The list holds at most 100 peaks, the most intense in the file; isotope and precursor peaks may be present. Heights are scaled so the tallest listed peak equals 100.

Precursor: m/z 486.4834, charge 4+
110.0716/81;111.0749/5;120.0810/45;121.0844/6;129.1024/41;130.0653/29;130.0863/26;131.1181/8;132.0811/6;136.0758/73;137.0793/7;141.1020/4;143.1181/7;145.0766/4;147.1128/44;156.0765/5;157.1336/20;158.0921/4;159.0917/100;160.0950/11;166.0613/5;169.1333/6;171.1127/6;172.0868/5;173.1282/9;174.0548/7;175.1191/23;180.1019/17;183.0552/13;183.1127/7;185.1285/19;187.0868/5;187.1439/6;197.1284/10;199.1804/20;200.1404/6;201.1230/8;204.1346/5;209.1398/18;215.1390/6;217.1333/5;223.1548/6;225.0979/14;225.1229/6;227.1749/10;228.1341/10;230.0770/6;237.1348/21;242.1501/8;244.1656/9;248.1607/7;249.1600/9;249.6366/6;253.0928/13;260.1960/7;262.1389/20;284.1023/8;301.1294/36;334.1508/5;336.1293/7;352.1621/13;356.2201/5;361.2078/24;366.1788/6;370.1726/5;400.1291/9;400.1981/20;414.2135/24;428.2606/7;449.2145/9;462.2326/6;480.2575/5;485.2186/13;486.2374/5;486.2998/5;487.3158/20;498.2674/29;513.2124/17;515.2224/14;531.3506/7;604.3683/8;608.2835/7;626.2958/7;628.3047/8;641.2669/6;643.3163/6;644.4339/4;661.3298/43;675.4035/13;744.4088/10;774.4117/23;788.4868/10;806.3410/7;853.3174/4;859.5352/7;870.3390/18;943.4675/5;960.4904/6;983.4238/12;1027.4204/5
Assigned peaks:
ion	m/z
Imm-H	110.0716
Imm-H M+1	111.0749
y(1)-H2O	129.1024
y(1)-NH3	130.0863
Imm-Y	136.0758
Imm-Y M+1	137.0793
y(1)	147.1128
Imm-W	159.0917
Imm-W M+1	160.0950
b(2)-CH4SO	197.1284
y(4)++	249.6366
y(2)	262.1389
int. HVD	352.1621
y(3)	361.2078
int. DHI	366.1788
int. M(ox)DH	400.1291
int. YHV	400.1981
int. LYH	414.2135
b(4)-CH4SO	449.2145
y(4)-H2O	480.2575
a(4)	485.2186
y(4)	498.2674
b(4)	513.2124
int. YHVD	515.2224
b(5)-H2O	608.2835
b(5)	626.2958
y(5)-H2O	643.3163
y(5)	661.3298
y(6)	774.4117
y(7)-NH3	943.4675
y(7)	960.4904
b(8)	983.4238
Possible sequences:
#1 IM(ox)DHIQNDWLYHVDK, firm
Modifications: oxidation on M2
Formula: C87H127N23O26S
Error: +0.1 ppm
Matched intensity: 51%
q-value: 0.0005
Precursor neutral mass: 1941.904 Da
Order not fixed by the main ion series: I1-H4, Q6-D8

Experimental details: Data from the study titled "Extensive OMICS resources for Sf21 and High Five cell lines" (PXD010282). Species listed for the study: Spodoptera frugiperda and Trichoplusia ni. Recorded for this sample: strain: Sf21; material: cells; extract: tryptic peptides, high pH reversed-phase prefractionated; method: MaxQuant Andromeda peak list, HCD FTMS. Digest: trypsin. These are deconvoluted peaks, so an ion of higher charge, the precursor included, can appear at its 1+ m/z.